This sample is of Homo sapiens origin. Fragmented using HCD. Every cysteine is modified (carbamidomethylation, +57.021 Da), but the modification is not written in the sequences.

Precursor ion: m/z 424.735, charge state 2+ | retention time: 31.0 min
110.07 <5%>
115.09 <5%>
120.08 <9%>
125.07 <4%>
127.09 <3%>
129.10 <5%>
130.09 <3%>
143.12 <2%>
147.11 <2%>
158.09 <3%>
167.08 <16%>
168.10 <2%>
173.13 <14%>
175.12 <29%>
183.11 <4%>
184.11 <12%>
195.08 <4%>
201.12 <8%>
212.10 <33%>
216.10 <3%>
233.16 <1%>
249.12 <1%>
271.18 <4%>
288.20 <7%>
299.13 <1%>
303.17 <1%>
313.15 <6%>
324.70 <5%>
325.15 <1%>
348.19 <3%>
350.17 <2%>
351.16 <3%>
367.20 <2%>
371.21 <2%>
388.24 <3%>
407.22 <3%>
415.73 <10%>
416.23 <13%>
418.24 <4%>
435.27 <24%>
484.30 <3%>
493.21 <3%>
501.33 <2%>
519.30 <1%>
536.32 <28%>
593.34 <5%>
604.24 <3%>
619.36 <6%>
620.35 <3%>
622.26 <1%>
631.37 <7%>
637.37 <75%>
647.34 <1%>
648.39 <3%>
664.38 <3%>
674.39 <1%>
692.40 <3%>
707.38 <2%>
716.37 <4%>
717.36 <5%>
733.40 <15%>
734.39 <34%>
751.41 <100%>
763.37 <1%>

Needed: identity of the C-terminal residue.
The residue is arginine (R).

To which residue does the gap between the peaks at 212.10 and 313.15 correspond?
The spacing comes out at 101.05. That corresponds to threonine (T), residue mass 101.05.

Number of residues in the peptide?
A total of 7 residues.

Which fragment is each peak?
  175.12 y1 +R
  288.20 y2 +L
  435.27 y3 +F
  536.32 y4 +T
  637.37 y5 +T
  751.41 y6 +N
  212.10 b2 +PN
  313.15 b3 +T
  158.09 y1-NH3
  271.18 y2-NH3
  418.24 y3-NH3
  619.36 y5-H2O
  733.40 y6-H2O
  734.39 y6-NH3
  367.20 y6-H2O²⁺
  195.08 b2-NH3
  184.11 a2
  415.73 parent-H2O²⁺
  216.10 internal NT
  249.12 internal TF
  350.17 internal TTF
  120.08 imm. F

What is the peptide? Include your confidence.
PNTTFLR 0.99

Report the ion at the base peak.
It is y6 at m/z 751.41: the last 6 residues (NTTFLR), charge 1+.

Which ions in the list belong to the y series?
y1, y2, y3, y4, y5 and y6.

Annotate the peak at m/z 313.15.
The ion observed at m/z 313.15 is b3. It represents the first 3 residues (PNT), charge 1+.

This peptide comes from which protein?
Fanconi anemia group E protein (FANCE, Q9HB96), residues 518 to 524.